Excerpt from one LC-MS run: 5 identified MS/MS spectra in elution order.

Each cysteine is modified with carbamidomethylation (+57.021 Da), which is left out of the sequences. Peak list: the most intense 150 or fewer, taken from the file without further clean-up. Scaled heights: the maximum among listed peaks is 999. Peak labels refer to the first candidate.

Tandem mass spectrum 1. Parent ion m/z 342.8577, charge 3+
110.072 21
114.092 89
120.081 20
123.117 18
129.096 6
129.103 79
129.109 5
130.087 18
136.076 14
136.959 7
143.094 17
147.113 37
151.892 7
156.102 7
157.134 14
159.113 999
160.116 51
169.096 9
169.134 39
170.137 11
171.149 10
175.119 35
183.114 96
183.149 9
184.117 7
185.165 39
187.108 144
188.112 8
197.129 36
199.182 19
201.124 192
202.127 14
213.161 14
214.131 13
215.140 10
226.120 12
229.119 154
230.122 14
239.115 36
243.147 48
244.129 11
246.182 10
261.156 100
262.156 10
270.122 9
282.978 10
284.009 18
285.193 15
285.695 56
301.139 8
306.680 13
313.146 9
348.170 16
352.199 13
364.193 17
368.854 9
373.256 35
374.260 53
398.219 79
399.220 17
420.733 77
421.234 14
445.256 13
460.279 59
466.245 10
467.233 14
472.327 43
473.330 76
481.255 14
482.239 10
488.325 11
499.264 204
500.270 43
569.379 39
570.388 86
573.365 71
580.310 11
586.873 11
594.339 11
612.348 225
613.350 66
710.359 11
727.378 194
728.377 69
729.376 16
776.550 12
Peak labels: 110.072 (H immonium), 129.103 (y1-H2O), 130.087 (y1-NH3), 147.113 (y1), 159.113 (a2), 160.116 (a2 13C), 169.096 (b2-H2O), 185.165 (int(VL-CO)), 187.108 (b2), 188.112 (b2 13C), 197.129 (int(IT-H2O)), 201.124 (int(LD-CO)), 202.127 (int(LD-CO) 13C), 213.161 (int(VL)), 215.140 (int(IT)), 229.119 (int(LD)), 230.122 (int(LD) 13C), 239.115 (int(TH)), 243.147 (y2-H2O), 244.129 (y2-NH3), 261.156 (y2), 306.680 (y5(2+)), 352.199 (int(ITH)), 364.193 (y6(2+)), 398.219 (y3), 399.220 (y3 13C), 420.733 (y7(2+)), 421.234 (y7(2+) 13C), 466.245 (int(ITHN)), 481.255 (y4-H2O), 482.239 (y4-NH3), 499.264 (y4), 500.270 (y4 13C), 594.339 (y5-H2O), 612.348 (y5), 613.350 (y5 13C), 710.359 (y6-NH3), 727.378 (y6), 728.377 (y6 13C), 729.376 (y6 13C2)
Best match: SVLDITHNK - confident
Mods: none; Monoisotopic mass: 1025.5506 Da; Protein match: Toll-like receptor 5 (TLR5, O60602)

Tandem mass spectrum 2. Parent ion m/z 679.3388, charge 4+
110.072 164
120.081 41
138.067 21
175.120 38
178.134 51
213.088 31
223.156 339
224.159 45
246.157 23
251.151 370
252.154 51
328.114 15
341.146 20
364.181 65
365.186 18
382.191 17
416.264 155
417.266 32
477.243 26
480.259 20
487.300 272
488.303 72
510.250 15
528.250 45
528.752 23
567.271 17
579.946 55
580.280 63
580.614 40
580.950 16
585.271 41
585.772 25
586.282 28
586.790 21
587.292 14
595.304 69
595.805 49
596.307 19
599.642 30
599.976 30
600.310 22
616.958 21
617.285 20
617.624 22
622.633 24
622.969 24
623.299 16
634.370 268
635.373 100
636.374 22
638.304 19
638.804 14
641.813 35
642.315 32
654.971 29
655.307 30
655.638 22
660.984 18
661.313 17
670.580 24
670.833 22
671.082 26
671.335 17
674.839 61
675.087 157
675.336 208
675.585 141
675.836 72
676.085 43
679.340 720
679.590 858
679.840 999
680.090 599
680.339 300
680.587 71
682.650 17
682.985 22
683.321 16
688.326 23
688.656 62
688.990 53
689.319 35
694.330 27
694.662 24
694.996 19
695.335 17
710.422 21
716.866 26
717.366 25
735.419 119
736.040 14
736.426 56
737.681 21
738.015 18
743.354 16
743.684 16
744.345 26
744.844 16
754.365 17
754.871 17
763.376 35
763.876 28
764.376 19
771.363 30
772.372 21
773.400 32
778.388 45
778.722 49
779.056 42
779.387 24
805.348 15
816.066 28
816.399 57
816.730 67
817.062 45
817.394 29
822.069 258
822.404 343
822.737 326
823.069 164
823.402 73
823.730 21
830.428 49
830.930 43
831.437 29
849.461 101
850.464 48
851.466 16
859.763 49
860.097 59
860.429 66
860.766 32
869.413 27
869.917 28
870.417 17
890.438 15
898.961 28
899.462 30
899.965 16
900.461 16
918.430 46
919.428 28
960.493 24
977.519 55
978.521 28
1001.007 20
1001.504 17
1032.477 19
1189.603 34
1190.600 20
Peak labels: 110.072 (H immonium), 120.081 (F immonium), 175.120 (y1), 213.088 (int(DP)), 223.156 (a2), 224.159 (a2 13C), 246.157 (y2), 251.151 (b2), 252.154 (b2 13C), 328.114 (int(DPD)), 341.146 (int(PDQ)), 364.181 (b3-H2O), 365.186 (b3-H2O 13C), 382.191 (b3), 416.264 (y4), 417.266 (y4 13C), 480.259 (y9-H2O(2+)), 487.300 (y5), 488.303 (y5 13C), 510.250 (b5), 528.250 (b10(2+)), 528.752 (b10(2+) 13C), 567.271 (b6), 579.946 (b16(3+)), 580.280 (b16(3+) 13C), 580.614 (b16(3+) 13C2), 580.950 (b16(3+) 13C3), 585.271 (b11(2+)), 585.772 (b11(2+) 13C), 595.304 (y11(2+)), 595.805 (y11(2+) 13C), 596.307 (y11(2+) 13C2), 599.642 (y16(3+)), 599.976 (y16(3+) 13C), 600.310 (y16(3+) 13C2), 622.633 (b17(3+)), 622.969 (b17(3+) 13C), 623.299 (b17(3+) 13C2), 634.370 (y6), 635.373 (y6 13C), 636.374 (y6 13C2), 641.813 (b12(2+)), 642.315 (b12(2+) 13C), 674.839 (precursor-H2O(4+)), 675.087 (precursor-NH3(4+)), 675.336 (precursor-NH3(4+) 13C), 675.585 (precursor-NH3(4+) 13C2), 675.836 (precursor-NH3(4+) 13C3), 679.340 (precursor(4+)), 679.590 (precursor(4+) 13C), 679.840 (precursor(4+) 13C2), 680.090 (precursor(4+) 13C3), 694.330 (b19(3+)), 694.662 (b19(3+) 13C), 694.996 (b19(3+) 13C2), 695.335 (b19(3+) 13C3), 716.866 (y13(2+)), 717.366 (y13(2+) 13C), 735.419 (y7), 736.426 (y7 13C), 743.354 (b20(3+)), 743.684 (b20(3+) 13C), 754.365 (b14-H2O(2+)), 754.871 (b14-H2O(2+) 13C), 763.376 (b14(2+)), 763.876 (b14(2+) 13C), 764.376 (b14(2+) 13C2), 771.363 (b8), 772.372 (b8 13C), 778.388 (y22(3+)), 778.722 (y22(3+) 13C), 779.056 (y22(3+) 13C2), 779.387 (y22(3+) 13C3), 822.069 (y23(3+)), 822.404 (y23(3+) 13C), 822.737 (y23(3+) 13C2), 823.069 (y23(3+) 13C3), 830.428 (y15(2+)), 830.930 (y15(2+) 13C), 831.437 (y15(2+) 13C2), 849.461 (y8), 850.464 (y8 13C), 851.466 (y8 13C2), 859.763 (y24(3+)), 860.097 (y24(3+) 13C), 860.429 (y24(3+) 13C2), 860.766 (y24(3+) 13C3), 869.413 (b16(2+)), 869.917 (b16(2+) 13C), 870.417 (b16(2+) 13C2), 890.438 (y16-NH3(2+)), 898.961 (y16(2+)), 899.462 (y16(2+) 13C), 899.965 (y16(2+) 13C2), 900.461 (y16(2+) 13C3), 918.430 (b9), 919.428 (b9 13C), 960.493 (y9-NH3), 977.519 (y9), 978.521 (y9 13C), 1001.007 (y18(2+)), 1001.504 (y18(2+) 13C), 1032.477 (b19-NH3(2+)), 1189.603 (y11), 1190.600 (y11 13C)
Best match: HIMGAGFGFHNIKDPDQNTFAGLAR - confident
Mods: none; Monoisotopic mass: 2713.3183 Da; Protein match: Toll-like receptor 5 (TLR5, O60602)

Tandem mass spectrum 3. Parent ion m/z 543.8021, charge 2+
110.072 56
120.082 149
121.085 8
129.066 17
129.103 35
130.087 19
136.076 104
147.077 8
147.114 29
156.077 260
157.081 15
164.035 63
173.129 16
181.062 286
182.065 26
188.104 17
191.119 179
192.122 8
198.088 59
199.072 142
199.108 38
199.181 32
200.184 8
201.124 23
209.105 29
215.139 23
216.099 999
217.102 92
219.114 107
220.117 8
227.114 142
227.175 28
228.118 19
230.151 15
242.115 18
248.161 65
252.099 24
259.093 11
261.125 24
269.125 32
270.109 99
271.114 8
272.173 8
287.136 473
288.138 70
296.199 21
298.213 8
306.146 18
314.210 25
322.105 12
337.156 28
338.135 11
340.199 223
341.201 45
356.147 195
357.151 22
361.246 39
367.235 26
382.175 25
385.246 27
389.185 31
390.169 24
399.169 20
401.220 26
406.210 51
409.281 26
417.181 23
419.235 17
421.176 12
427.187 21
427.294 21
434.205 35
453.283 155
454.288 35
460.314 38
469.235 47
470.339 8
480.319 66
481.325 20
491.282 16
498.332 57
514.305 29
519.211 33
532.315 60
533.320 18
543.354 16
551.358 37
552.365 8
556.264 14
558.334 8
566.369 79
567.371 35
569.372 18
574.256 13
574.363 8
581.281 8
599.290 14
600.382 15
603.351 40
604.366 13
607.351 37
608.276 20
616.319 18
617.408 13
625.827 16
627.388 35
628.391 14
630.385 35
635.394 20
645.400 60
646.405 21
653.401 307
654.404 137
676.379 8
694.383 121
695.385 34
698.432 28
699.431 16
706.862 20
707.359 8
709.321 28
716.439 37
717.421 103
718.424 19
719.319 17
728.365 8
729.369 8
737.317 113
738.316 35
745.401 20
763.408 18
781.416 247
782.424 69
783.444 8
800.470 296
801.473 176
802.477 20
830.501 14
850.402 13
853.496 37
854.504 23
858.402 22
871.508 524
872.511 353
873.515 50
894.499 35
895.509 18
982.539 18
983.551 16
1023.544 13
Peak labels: 110.072 (H immonium), 120.082 (F immonium), 121.085 (F immonium 13C), 156.077 (y1), 157.081 (y1 13C), 173.129 (int(SL-CO)), 188.104 (a2), 191.119 (int(AF-CO)), 192.122 (int(AF-CO) 13C), 198.088 (b2-H2O), 199.072 (b2-NH3), 199.181 (int(LI-CO)), 200.184 (int(LI-CO) 13C), 201.124 (int(SL)), 209.105 (y2-H2O), 216.099 (b2), 217.102 (b2 13C), 219.114 (int(AF)), 220.117 (int(AF) 13C), 227.114 (y2), 227.175 (int(LI)), 228.118 (y2 13C), 269.125 (b3-H2O), 270.109 (b3-NH3), 271.114 (b3-NH3 13C), 287.136 (b3), 288.138 (int(AFS-H2O)), 296.199 (int(SLI-H2O)), 298.213 (int(ILA)), 306.146 (int(AFS)), 314.210 (int(SLI)), 340.199 (y3), 341.201 (y3 13C), 406.210 (a4), 417.181 (b4-NH3), 427.294 (int(SLIL)), 434.205 (b4), 453.283 (y4), 454.288 (y4 13C), 491.282 (y9-H2O(2+)), 566.369 (y5), 567.371 (y5 13C), 635.394 (y6-H2O), 653.401 (y6), 654.404 (y6 13C), 800.470 (y7), 801.473 (y7 13C), 802.477 (y7 13C2), 853.496 (y8-H2O), 854.504 (y8-H2O 13C), 871.508 (y8), 872.511 (y8 13C), 873.515 (y8 13C2), 982.539 (y9-NH3), 983.551 (y9-NH3 13C)
Best match: SQAFSLILAH - confident
Mods: none; Monoisotopic mass: 1085.5869 Da; Protein match: Toll-like receptor 5 (TLR5, O60602)

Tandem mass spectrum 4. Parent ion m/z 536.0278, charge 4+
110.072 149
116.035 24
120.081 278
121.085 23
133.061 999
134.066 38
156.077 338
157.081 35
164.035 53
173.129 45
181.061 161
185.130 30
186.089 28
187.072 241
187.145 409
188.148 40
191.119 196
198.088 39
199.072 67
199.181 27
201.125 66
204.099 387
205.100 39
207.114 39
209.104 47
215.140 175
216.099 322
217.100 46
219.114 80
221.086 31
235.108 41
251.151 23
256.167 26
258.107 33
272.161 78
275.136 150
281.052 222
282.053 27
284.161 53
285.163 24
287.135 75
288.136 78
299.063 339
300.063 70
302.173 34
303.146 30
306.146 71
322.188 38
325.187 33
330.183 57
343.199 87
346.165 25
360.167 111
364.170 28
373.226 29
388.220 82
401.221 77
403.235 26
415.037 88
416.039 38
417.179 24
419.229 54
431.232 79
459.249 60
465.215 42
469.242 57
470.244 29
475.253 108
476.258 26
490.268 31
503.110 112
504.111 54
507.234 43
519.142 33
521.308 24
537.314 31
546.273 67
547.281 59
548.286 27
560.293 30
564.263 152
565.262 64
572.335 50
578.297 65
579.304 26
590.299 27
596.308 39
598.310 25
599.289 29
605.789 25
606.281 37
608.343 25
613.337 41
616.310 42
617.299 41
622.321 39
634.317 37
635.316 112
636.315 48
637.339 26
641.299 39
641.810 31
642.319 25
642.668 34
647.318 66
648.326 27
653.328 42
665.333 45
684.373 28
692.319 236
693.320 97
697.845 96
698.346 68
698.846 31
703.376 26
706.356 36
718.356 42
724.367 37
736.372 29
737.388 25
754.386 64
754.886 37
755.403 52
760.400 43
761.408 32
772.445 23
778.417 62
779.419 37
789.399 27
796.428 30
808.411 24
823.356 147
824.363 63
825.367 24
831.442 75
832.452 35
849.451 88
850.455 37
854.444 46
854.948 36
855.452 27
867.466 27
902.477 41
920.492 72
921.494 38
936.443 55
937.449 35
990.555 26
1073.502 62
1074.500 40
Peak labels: 110.072 (H immonium), 120.081 (F immonium), 121.085 (F immonium 13C), 156.077 (y1), 157.081 (y1 13C), 186.089 (int(GAG)), 198.088 (b2-H2O), 199.072 (b2-NH3), 216.099 (b2), 217.100 (b2 13C), 287.135 (b3), 288.136 (int(AFS-H2O)), 303.146 (y2), 306.146 (int(AFS)), 322.188 (int(LAH)), 346.165 (int(AHH)), 360.167 (y3), 417.179 (b4-NH3), 419.229 (int(AFSL)), 459.249 (int(LAHH)), 507.234 (y4), 564.263 (y5), 565.262 (y5 13C), 605.789 (y11(2+)), 616.310 (b6-H2O), 617.299 (b6-NH3), 634.317 (b6), 641.299 (y12(2+)), 642.668 (y18(3+)), 692.319 (y7), 693.320 (y7 13C), 697.845 (y13(2+)), 698.346 (y13(2+) 13C), 698.846 (y13(2+) 13C2), 754.386 (y14(2+)), 754.886 (y14(2+) 13C), 823.356 (y8), 824.363 (y8 13C), 825.367 (y8 13C2), 854.444 (y16(2+)), 854.948 (y16(2+) 13C), 855.452 (y16(2+) 13C2), 936.443 (y9), 937.449 (y9 13C), 1073.502 (y10), 1074.500 (y10 13C)
Best match: SQAFSLILAHHIMGAGFGFH - confident
Mods: none; Monoisotopic mass: 2140.0676 Da; Protein match: Toll-like receptor 5 (TLR5, O60602)

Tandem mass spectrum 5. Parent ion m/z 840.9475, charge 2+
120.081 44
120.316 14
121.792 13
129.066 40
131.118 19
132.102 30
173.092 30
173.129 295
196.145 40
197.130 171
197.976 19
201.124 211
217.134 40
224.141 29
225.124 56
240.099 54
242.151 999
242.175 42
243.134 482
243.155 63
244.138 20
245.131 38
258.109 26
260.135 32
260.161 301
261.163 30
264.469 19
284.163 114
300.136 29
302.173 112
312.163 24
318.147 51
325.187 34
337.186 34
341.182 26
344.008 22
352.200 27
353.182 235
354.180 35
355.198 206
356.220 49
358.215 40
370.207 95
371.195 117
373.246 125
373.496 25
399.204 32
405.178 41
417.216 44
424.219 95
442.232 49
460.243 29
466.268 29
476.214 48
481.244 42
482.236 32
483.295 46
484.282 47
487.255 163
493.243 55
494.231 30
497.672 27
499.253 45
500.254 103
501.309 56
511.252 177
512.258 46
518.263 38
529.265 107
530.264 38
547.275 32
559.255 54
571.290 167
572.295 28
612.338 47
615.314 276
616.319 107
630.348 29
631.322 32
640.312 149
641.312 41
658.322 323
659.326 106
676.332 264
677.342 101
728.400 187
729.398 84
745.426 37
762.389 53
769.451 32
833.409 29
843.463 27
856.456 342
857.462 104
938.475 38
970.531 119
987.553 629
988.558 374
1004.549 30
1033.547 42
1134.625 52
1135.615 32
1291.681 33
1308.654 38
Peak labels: 120.081 (F immonium), 132.102 (y1), 173.092 (int(TA)), 173.129 (a2), 201.124 (b2), 217.134 (int(FP-CO)), 240.099 (int(EQ-H2O)), 242.151 (y2-H2O), 243.134 (y2-NH3), 243.155 (y2-H2O 13C), 244.138 (y2-NH3 13C), 245.131 (int(FP)), 258.109 (int(EQ)), 260.161 (y2), 261.163 (int(FL)), 284.163 (b3-H2O), 302.173 (b3), 353.182 (int(LEQ-H2O)), 355.198 (b4-H2O), 356.220 (y3-NH3), 358.215 (int(PFL)), 370.207 (int(QLQ)), 371.195 (int(LEQ)), 373.246 (y3), 442.232 (b5-H2O), 460.243 (b5), 483.295 (y4-H2O), 484.282 (y4-NH3), 487.255 (int(PFLE)), 499.253 (int(EQLQ)), 501.309 (y4), 518.263 (int(FLEQ)), 529.265 (b6-H2O), 530.264 (b6-H2O 13C), 547.275 (b6), 612.338 (y5-H2O), 615.314 (int(PFLEQ)), 616.319 (int(PFLEQ) 13C), 630.348 (y5), 676.332 (b7-H2O), 677.342 (b7-H2O 13C), 728.400 (int(PFLEQL)), 729.398 (int(PFLEQL) 13C), 938.475 (b9), 970.531 (y8-NH3), 987.553 (y8), 988.558 (y8 13C), 1033.547 (b10-H2O), 1134.625 (y9), 1308.654 (b12)
Best match: TVTASSFPFLEQLQL - confident
Mods: none; Monoisotopic mass: 1679.8770 Da; Protein match: Toll-like receptor 5 (TLR5, O60602)

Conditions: The sample originates from Homo sapiens. Frag. method: HCD.